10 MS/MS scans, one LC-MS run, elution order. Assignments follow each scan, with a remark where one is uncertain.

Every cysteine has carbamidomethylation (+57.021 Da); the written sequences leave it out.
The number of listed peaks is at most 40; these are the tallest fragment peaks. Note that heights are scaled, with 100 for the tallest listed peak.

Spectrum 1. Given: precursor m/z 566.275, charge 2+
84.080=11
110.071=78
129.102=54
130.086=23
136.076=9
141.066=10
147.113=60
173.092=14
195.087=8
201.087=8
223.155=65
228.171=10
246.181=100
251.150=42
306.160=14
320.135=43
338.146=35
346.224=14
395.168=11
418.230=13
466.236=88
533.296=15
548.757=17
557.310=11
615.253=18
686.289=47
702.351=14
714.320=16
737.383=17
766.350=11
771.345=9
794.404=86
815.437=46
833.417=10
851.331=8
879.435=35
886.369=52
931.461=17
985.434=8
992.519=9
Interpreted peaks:
ion	m/z
imm. K-NH3	84.080
imm. H	110.071
y1-H2O	129.102
y1-NH3	130.086
imm. Y	136.076
y1	147.113
a2	173.092
int HG	195.087
b2	201.087
y2-H2O	228.171
y2	246.181
b3-H2O	320.135
b3	338.146
b4	395.168
y4	418.230
y9++	466.236
b6	615.253
b7	714.320
y7	737.383
b8	771.345
y8	794.404
b9	886.369
y9	931.461
b10	985.434
First choice: GE(me)HGGYVGDVK - 90%
Formula: C49H74N14O17
Bonds covered: 8 of 10

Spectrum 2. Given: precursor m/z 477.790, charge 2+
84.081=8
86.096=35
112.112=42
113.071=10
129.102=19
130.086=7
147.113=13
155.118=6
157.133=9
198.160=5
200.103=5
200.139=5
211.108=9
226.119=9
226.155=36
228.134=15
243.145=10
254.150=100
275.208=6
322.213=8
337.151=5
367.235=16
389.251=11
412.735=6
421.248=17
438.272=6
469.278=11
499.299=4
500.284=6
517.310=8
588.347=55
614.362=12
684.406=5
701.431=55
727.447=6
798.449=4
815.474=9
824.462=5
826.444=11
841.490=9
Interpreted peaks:
ion	m/z
imm. K-NH3	84.081
imm. L/I	86.096
a1	112.112
y1-H2O	129.102
y1-NH3	130.086
y1	147.113
int AQ	200.103
int NI-CO	200.139
a2	226.155
int NI	228.134
int NK	243.145
b2	254.150
y2	275.208
b3	367.235
y3	389.251
b4-NH3	421.248
b4	438.272
prec-NH3++	469.278
y4-H2O	499.299
y4-NH3	500.284
y4	517.310
y5	588.347
y6-NH3	684.406
y6	701.431
y7-NH3	798.449
y7	815.474
First choice: (+26)-INIAQNKK - 50%; anything else - 50%

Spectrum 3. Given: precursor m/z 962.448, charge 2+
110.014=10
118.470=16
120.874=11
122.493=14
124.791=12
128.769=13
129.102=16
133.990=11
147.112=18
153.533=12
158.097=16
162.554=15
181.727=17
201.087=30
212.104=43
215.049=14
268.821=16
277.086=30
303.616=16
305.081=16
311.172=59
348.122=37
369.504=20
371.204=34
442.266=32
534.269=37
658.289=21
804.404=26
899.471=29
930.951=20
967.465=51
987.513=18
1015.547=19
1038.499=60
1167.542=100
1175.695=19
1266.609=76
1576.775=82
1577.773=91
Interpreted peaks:
ion	m/z
y1-H2O	129.102
y1	147.112
b2	201.087
int PN	212.104
int EM(ox)	277.086
int PNV	311.172
b3	348.122
y3	371.204
y4	534.269
b6	658.289
y6	804.404
y7	967.465
y8	1038.499
y9	1167.542
y10	1266.609
y13	1576.775
y13 isotope	1577.773
First choice: AEM(ox)PNVVEAYNK(fo)YHSK - 90%
Formula: C84H126N22O28S
Bonds covered: 10 of 15

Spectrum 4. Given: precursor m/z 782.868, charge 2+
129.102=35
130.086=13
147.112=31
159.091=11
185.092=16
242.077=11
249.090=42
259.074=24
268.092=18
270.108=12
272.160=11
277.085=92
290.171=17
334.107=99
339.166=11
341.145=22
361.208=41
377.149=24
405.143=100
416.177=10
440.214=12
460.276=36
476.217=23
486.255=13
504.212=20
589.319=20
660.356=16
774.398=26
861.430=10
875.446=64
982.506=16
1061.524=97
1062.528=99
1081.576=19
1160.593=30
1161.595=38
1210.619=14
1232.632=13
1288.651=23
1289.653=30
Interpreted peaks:
ion	m/z
y1-H2O	129.102
y1-NH3	130.086
y1	147.112
imm. W	159.091
a2	249.090
b2-H2O	259.074
b3-CH4SO	270.108
y2-H2O	272.160
b2	277.085
y2	290.171
b3	334.107
b4-CH4SO	341.145
y3	361.208
a4	377.149
b4	405.143
int TNAE	416.177
b5-CH4SO	440.214
y4	460.276
a5	476.217
b5	504.212
y5	589.319
y6	660.356
y7	774.398
y8	875.446
y9	1061.524
y9 isotope	1062.528
y10	1160.593
y10 isotope	1161.595
y12	1288.651
y12 isotope	1289.653
First choice: M(ox)EGAVWTNAEVAE(me)K - 90%
Formula: C67H105N17O24S
Bonds covered: 12 of 13

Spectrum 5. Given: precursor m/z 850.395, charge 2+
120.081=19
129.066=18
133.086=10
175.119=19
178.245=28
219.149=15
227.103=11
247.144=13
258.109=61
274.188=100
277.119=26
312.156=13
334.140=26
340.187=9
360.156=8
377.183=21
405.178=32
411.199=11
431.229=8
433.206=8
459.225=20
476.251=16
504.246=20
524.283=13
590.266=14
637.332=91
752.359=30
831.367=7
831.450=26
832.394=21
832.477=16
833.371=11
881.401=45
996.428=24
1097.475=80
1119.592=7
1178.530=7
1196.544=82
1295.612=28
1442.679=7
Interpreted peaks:
ion	m/z
imm. F	120.081
b2	129.066
y1	175.119
int FV-CO	219.149
int FV	247.144
b3	258.109
y2	274.188
int EF	277.119
int GEF	334.140
a4	377.183
b4	405.178
int GEFV	433.206
a5	476.251
b5	504.246
y10-NH3++	590.266
y5	637.332
y6	752.359
y7	881.401
y8	996.428
y9	1097.475
y10-H2O	1178.530
y10	1196.544
y11	1295.612
y12	1442.679
First choice: AGEFVVTDEN(deam)FTDVR - 99%
Formula: C74H110N18O28
Bonds covered: 11 of 14

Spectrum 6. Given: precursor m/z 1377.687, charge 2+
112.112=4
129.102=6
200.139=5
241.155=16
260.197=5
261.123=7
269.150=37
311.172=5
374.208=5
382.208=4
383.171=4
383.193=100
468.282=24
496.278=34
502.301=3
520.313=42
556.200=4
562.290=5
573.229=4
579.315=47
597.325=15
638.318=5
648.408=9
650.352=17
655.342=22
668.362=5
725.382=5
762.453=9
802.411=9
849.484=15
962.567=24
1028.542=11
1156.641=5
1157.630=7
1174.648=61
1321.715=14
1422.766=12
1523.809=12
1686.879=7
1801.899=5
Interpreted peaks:
ion	m/z
a1	112.112
y1-H2O	129.102
a2	241.155
y2	260.197
int PY	261.123
b2	269.150
int PYL	374.208
b3	383.193
a4	468.282
b4	496.278
y4-H2O	502.301
y4	520.313
b5-H2O	579.315
b5	597.325
y5	648.408
b6-H2O	650.352
int PDLSNK	655.342
b6	668.362
b7	725.382
y6	762.453
y7	849.484
y8	962.567
y10-H2O	1156.641
y10-NH3	1157.630
y10	1174.648
y11	1321.715
y12	1422.766
y13	1523.809
y14	1686.879
y15	1801.899
First choice: (+26)-LENITAGNNDYTTFPDLSNKPYLK - 90%
Bonds covered: 18 of 23

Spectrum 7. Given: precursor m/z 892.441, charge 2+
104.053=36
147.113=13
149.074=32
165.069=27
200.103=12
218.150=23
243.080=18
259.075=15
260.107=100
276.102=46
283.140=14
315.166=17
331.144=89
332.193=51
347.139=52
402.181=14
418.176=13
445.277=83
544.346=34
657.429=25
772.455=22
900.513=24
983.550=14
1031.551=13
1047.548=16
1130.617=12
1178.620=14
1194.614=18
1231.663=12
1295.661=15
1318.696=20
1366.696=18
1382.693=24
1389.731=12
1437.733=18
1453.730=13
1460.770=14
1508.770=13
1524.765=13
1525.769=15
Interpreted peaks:
ion	m/z
imm. M	104.053
y1	147.113
int QA	200.103
y2	218.150
b2-NH3	243.080
b2	260.107
int M(ox)Q	276.102
y3-NH3	315.166
b3	331.144
y3	332.193
b4	402.181
y4	445.277
y5	544.346
y6	657.429
y7	772.455
y8	900.513
y9-CH4SO	983.550
y9	1047.548
y10-CH4SO	1130.617
y10	1194.614
y11-CH4SO	1231.663
y11	1295.661
y12-CH4SO	1318.696
y12	1382.693
y13-CH4SO	1389.731
y13	1453.730
y14-CH4SO	1460.770
y14	1524.765
y14 isotope	1525.769
First choice: MQAASTFM(ox)QDLVLNAK - 98%
Formula: C76H126N20O25S2
Bonds covered: 14 of 15
Termini: one end was not made by the enzyme

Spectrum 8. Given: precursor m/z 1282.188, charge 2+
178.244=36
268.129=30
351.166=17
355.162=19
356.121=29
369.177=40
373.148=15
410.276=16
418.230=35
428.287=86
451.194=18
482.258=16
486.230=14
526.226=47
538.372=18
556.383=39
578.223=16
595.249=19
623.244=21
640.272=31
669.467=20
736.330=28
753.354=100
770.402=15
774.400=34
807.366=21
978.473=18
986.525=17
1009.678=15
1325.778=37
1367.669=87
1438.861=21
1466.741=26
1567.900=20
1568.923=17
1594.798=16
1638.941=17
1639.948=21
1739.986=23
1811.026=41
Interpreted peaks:
ion	m/z
b3	268.129
b4	355.162
int SNGN	373.148
y4-H2O	410.276
y4	428.287
b5-H2O	451.194
b6	526.226
y5	556.383
b7-NH3	623.244
b7	640.272
y6	669.467
b8-NH3	736.330
b8	753.354
b9-NH3	807.366
b11-H2O	978.473
y9	1009.678
y12	1325.778
y13	1438.861
y14	1567.900
y15	1638.941
y15 isotope	1639.948
y16	1739.986
y17	1811.026
First choice: AN(-nh3)VSNGNIATAEISNDVLQLKPLAK - 70%; anything else - 30%

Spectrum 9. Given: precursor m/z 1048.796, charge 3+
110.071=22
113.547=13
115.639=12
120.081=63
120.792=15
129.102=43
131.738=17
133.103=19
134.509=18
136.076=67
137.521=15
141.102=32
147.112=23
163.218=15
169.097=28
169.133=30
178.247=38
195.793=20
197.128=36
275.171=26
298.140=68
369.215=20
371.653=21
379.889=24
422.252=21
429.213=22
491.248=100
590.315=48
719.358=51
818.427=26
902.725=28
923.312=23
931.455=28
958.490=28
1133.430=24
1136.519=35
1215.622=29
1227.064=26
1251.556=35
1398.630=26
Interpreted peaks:
ion	m/z
imm. F	120.081
y1-H2O	129.102
imm. Y	136.076
int PA-CO	141.102
y1	147.112
int PA	169.097
a2	169.133
b2	197.128
y2	275.171
int PAE	298.140
y4	491.248
y5	590.315
y6	719.358
y7	818.427
y9-CH4SO	958.490
y10	1136.519
y11	1251.556
y12	1398.630
First choice: VPAEWEDYKDMFAYFDNGM(ox)VEVSEQK as its M+1 isotope - 90%
Formula: C141H199N31O47S2
Bonds covered: 10 of 25

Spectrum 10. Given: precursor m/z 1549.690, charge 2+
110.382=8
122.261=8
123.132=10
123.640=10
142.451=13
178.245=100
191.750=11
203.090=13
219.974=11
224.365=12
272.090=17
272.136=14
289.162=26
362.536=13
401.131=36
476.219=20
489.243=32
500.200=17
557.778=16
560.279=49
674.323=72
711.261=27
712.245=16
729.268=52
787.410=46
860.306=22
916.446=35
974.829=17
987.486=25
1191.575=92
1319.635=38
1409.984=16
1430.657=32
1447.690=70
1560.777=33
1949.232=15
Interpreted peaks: none
First choice: no reliable match

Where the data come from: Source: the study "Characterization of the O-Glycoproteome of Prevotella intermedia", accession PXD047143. This sample is of Prevotella intermedia ATCC 25611 = DSM 20706 origin. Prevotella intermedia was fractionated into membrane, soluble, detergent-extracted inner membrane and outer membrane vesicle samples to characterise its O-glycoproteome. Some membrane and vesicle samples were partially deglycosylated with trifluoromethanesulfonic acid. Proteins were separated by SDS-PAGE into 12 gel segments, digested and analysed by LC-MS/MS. Cells lysed and fractionated; SDS-PAGE into 12 gel segments, in-gel trypsin digestion; Dionex UHPLC with Orbitrap Fusion Lumos, FAIMS, HCD/CID/ETD/EThcD. Recorded for this sample: strain: ATCC 25611. The proteins had been digested by trypsin. Instrument = Orbitrap Fusion Lumos.